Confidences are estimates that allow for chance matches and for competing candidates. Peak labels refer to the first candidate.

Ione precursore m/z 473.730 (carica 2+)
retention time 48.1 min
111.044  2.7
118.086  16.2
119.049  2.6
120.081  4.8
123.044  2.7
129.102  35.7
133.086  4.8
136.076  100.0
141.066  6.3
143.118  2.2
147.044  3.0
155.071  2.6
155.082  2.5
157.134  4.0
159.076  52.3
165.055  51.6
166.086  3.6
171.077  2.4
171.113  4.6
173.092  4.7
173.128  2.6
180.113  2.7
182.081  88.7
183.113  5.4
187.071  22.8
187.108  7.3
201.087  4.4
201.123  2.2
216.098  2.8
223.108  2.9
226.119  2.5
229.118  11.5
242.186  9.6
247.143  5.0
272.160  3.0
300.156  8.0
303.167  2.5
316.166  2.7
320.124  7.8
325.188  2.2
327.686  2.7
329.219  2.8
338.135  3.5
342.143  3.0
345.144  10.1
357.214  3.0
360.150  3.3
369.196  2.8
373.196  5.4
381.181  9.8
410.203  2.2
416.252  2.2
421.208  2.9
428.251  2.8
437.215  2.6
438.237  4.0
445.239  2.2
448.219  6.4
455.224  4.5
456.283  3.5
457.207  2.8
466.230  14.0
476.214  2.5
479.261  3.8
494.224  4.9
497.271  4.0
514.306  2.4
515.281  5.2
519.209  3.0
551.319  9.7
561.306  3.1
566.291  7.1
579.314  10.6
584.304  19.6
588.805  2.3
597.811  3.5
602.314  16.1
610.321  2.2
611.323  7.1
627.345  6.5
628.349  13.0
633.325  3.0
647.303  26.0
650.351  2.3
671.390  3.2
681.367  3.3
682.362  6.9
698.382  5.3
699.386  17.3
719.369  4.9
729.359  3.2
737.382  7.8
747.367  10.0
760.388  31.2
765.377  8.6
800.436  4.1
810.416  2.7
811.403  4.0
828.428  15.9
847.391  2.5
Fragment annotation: 182.081 y1, 345.144 y2, 519.209 y4, 647.303 y5, 760.388 y6, 187.071 b2, 300.156 b3, 428.251 b4, 515.281 b5, 602.314 b6, 765.377 b7, 497.271 b5-18, 584.304 b6-18, 747.367 b7-18, 159.076 a2, 272.160 a3, 737.382 a7, 303.167 KSS internal, 320.124 SSY-18 internal, 329.219 LKS internal, 338.135 SSY internal, 416.252 LKSS internal, 466.230 KSSY internal, 136.076 immonium Y
Best match: DALKSSYY [99%]
Chemical formula: C43H63N9O15; Bond coverage: 6 of 7; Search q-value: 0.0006; Source protein: Nicotinamide N-methyltransferase (NNMT, P40261); Species: Homo sapiens; Observed mass: 945.445 Da
Likely also present: KLDVGNAEV, 2+, precursor 472.76. Ions: 118.086 y1, 242.186 b2, 357.214 b3, 456.283 b4, 627.345 b6, 698.382 b7

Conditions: The sample was sourced from Homo sapiens. Experimental condition: extract: HLA-I bound peptides (immunoprecipitation). Peptides analyzed as is, no protease digest. How were the spectra acquired? On Orbitrap Fusion Lumos, using HCD.